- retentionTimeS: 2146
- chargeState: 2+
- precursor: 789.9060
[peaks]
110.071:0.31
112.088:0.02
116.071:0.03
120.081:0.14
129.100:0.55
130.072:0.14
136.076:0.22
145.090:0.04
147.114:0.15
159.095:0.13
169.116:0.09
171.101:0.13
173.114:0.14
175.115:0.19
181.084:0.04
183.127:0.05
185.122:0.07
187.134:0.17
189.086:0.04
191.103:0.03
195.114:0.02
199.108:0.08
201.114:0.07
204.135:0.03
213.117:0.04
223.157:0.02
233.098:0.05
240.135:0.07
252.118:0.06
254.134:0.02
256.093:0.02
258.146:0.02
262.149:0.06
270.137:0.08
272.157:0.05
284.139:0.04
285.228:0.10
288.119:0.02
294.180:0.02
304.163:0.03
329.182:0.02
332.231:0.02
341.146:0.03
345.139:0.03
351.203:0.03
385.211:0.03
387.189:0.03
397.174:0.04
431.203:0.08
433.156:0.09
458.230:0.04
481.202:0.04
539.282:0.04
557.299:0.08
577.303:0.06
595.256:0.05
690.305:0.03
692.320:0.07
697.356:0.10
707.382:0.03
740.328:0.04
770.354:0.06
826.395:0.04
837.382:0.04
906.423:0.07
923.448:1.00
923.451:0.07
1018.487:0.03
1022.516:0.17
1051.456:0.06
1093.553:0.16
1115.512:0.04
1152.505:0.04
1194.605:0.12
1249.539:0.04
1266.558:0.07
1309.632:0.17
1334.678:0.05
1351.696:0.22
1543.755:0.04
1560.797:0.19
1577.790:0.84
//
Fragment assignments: 110.07 imm(H), 112.09 imm(R-NH3), 288.12 internal-DTA, 385.21 b4, 387.19 internal-VDTA, 539.28 b6-H2O, 557.30 b6, 697.36 y5, 826.40 y6, 906.42 y7-NH3, 923.45 y7, 1022.52 y8, 1093.55 y9, 1194.61 y10, 1309.63 y11
Best match: GLVDTAVPEHWAQR 99%
Modified residues: none
Molecular formula: C70H107N21O21
Precursor mass error: +1.5 ppm

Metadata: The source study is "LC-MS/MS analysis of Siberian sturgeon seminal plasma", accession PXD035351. Sample: Acipenser baerii. Proteomic characterisation of seminal plasma from mature male Siberian sturgeon after hormone-induced spermiation, combining gel-free LC-MS/MS with 2DE and blue native/SDS-PAGE. There are no experimental groups; six males were sampled and each sample was acquired over several MS1 scan ranges. Cleavage enzyme: trypsin. Mass spectrometer: Orbitrap Exploris 480.